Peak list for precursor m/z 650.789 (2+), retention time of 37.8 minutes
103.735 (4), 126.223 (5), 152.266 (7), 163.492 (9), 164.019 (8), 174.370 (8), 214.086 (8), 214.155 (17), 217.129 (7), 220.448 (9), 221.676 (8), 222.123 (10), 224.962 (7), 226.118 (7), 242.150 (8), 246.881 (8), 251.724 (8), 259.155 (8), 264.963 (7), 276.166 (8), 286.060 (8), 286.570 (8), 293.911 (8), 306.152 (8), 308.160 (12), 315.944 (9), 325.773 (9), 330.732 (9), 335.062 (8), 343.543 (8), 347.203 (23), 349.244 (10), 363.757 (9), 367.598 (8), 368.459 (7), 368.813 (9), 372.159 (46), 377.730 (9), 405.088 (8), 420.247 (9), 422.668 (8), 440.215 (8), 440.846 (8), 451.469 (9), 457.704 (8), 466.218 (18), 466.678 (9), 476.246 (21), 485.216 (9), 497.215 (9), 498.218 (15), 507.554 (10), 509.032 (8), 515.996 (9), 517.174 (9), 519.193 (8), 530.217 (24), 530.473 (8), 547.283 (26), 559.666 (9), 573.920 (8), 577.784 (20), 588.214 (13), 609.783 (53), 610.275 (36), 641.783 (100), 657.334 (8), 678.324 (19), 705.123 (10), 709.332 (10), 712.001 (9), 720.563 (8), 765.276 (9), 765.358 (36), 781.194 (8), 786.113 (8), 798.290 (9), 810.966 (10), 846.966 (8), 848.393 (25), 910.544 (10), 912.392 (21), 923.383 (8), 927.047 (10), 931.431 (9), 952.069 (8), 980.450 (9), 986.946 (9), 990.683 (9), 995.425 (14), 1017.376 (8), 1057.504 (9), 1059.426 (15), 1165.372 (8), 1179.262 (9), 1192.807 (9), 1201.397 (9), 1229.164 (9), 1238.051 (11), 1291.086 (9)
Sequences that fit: {"QLM[Oxidation]M[Oxidation]SMAEATR": 0.99}
Mods: oxidation on M3 and oxidation on M4
Monoisotopic mass: 1299.5621 Da
Share of listed intensity explained: 35%
Bonds covered: 8 of 10
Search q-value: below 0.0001
Ions assigned: 276.166 y2 +TR; 347.203 y3 +A; 476.246 y4 +E; 547.283 y5 +A; 678.324 y6 +M; 765.358 y7 +S; 912.392 y8 +M[Oxidation]; 1059.426 y9 +M[Oxidation]; 530.217 y9 2+; 242.150 b2 +QL; 848.393 y8-CH4SO; 995.425 y9-CH4SO; 498.218 y9-CH4SO 2+; 372.159 b3-NH3; 519.193 b4-NH3; 214.155 a2; 641.783 precursor-H2O 2+

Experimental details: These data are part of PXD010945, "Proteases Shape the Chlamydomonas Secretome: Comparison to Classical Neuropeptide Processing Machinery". The specimen is from Chlamydomonas reinhardtii. Sample details: material: soluble secretome of mating gametes; extract: SDS-PAGE gel slice, tryptic digest. Protein cleavage by trypsin. The instrument used was Orbitrap Fusion.